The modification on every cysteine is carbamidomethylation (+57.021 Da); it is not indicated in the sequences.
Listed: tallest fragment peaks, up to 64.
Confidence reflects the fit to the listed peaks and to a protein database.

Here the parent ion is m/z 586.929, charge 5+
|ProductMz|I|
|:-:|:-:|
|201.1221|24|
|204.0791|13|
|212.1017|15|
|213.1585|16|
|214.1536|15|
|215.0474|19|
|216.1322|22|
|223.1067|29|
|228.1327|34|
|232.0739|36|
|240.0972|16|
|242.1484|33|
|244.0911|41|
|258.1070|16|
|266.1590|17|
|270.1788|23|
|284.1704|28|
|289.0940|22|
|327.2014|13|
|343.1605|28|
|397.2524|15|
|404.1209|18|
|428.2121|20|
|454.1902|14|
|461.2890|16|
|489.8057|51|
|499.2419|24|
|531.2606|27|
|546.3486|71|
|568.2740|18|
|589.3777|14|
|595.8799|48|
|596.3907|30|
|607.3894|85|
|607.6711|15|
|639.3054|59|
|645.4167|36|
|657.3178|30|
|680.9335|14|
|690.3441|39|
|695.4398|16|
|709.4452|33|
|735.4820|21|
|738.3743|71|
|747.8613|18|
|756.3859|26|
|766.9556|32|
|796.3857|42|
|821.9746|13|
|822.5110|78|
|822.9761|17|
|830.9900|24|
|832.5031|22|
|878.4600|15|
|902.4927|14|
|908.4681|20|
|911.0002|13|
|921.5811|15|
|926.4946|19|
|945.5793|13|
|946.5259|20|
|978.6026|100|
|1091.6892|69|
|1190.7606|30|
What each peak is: 284.1704 -> y2+, 397.2524 -> y3+, 607.3894 -> y5+, 735.4820 -> y6+, 822.5110 -> y7+, 921.5811 -> y8+, 461.2890 -> y8++, 978.6026 -> y9+, 489.8057 -> y9++, 1091.6892 -> y10+, 546.3486 -> y10++, 1190.7606 -> y11+, 595.8799 -> y11++, 645.4167 -> y12++, 680.9335 -> y13++, 709.4452 -> y14++, 766.9556 -> y15++, 830.9900 -> y16++, 911.0002 -> y17++, 607.6711 -> y17+++, 946.5259 -> y18++, 428.2121 -> b4+, 499.2419 -> b5+, 657.3178 -> b7+, 756.3859 -> b8+, 926.4946 -> b10+, 266.1590 -> y2-H2O+, 821.9746 -> y16-H2O++, 902.4927 -> y17-NH3++, 639.3054 -> b7-H2O+, 738.3743 -> b8-H2O+, 908.4681 -> b10-H2O+, 201.1221 -> int(TV), 204.0791 -> int(AC-CO), 213.1585 -> int(VI), 216.1322 -> int(SK), 228.1327 -> int(GAV), 232.0739 -> int(AC), 240.0972 -> int(EQ-H2O), 242.1484 -> int(GIA), 244.0911 -> int(QD), 258.1070 -> int(EQ), 270.1788 -> int(VIG), 289.0940 -> int(CQ), 327.2014 -> int(GAVV), 343.1605 -> int(DGAV), 404.1209 -> int(CQD)
Hits: {"AVEQAGTVIGIACQDGAVVLGVSKPILHK": 0.99}
PTMs: only the fixed ones
Calculated monoisotopic mass: 2929.6059 Da
Cleavages seen: 21 of 28
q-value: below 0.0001
Source protein: Proteasome subunit alpha type (PHATRDRAFT_5685, B7GCR3)
Location: 30-58
Protein's organism: Phaeodactylum tricornutum

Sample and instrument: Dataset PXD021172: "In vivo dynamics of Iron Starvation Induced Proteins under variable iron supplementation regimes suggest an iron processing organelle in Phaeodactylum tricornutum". Sample origin: Phaeodactylum tricornutum. Sample details: material: cells. Digest: trypsin. The mass spectrometer used for acquisition was Q Exactive Plus.